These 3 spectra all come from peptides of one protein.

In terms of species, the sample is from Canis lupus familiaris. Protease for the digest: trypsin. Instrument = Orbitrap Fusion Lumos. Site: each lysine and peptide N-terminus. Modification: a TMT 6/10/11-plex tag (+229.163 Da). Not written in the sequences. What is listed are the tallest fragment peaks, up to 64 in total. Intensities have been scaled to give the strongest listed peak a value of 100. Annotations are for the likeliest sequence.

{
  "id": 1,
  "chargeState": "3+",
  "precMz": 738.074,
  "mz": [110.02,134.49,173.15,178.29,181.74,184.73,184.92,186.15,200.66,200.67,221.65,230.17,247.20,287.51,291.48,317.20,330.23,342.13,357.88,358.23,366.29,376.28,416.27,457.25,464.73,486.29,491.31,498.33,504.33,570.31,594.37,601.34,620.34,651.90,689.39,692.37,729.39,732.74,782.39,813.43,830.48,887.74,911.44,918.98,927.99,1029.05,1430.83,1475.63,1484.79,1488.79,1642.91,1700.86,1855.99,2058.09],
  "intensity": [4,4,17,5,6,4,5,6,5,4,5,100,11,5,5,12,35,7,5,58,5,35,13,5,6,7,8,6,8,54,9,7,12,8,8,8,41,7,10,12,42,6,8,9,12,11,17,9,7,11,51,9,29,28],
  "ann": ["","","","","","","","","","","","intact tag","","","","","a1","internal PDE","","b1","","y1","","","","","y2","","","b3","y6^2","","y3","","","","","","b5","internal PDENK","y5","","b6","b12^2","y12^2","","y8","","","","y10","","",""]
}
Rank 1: QPDPDENKPIEDK, confident

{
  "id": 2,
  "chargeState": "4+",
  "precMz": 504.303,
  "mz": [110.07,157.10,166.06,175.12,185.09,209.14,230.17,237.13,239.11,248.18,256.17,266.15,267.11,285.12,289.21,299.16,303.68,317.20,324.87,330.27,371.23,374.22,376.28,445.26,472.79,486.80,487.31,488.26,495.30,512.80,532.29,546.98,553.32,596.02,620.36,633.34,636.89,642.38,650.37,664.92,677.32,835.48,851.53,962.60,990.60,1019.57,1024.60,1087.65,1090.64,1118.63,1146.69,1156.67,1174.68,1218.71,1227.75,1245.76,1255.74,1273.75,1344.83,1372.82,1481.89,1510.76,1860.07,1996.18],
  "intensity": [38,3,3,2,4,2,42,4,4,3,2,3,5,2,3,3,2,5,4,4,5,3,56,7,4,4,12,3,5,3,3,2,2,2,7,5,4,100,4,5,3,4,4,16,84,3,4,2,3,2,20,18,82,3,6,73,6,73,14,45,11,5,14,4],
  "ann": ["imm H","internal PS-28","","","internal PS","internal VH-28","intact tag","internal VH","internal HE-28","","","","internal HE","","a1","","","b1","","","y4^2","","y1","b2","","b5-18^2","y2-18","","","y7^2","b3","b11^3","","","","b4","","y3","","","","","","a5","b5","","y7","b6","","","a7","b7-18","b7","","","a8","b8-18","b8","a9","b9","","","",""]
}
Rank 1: SQSTKPSVVHEK, confident

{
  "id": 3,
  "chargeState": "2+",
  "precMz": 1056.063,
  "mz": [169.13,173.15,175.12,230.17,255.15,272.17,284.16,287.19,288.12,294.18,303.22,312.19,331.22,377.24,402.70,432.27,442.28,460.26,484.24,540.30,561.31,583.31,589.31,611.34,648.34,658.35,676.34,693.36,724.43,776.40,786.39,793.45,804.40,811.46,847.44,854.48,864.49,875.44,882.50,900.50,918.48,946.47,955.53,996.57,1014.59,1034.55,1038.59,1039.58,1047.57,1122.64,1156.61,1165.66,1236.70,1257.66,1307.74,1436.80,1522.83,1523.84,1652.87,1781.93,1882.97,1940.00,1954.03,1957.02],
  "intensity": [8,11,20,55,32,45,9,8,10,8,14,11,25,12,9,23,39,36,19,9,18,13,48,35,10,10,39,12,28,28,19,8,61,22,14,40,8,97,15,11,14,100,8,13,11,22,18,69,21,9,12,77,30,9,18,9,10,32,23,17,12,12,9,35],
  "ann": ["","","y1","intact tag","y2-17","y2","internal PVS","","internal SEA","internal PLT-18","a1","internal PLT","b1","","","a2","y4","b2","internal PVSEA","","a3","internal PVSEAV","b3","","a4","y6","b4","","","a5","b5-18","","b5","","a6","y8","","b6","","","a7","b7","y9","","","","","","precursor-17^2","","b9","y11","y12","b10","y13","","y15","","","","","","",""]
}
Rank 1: TEESQAAPLTPVSEAVPR, confident

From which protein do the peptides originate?
Calpastatin (CAST, A0A8C0N720).

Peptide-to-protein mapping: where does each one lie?
SQSTKPSVVHEK (122-133), TEESQAAPLTPVSEAVPR (482-499), QPDPDENKPIEDK (673-685).

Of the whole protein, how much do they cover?
Out of 918 residues, 43; that is 5%.